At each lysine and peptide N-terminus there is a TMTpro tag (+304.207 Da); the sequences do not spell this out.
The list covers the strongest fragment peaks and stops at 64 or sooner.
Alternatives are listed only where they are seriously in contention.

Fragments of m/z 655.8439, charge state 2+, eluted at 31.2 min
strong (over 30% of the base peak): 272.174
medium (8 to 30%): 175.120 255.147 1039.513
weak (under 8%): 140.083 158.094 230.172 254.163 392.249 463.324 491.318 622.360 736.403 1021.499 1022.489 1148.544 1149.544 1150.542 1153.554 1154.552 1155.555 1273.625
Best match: SVMNTSDPR [0.99]
Elemental formula: C47[13C]7H92N14[15N]2O19S | Error: +8.5 ppm | Explained intensity: 91% | Protein match: Probable phospholipid-transporting ATPase IIA (Atp9a, O70228) | Position in protein: 282-290 | Taxon: Mus musculus | Precursor neutral mass: 1309.673 Da
Explained peaks:
y1-NH3 158.094
y1 175.120
y2-H2O 254.163
y2-NH3 255.147
y2 272.174
b1 392.249
a2 463.324
b2 491.318
b3 622.360
b4 736.403
b7-H2O 1021.499
b7-NH3 1022.489
b7 1039.513

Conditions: This sample is of Mus musculus origin. Sample details: run type: fraction series; material: cerebellum; fraction: 54. For digestion, trypsin was used. Spectra from Orbitrap Exploris 480, fragmentation method HCD.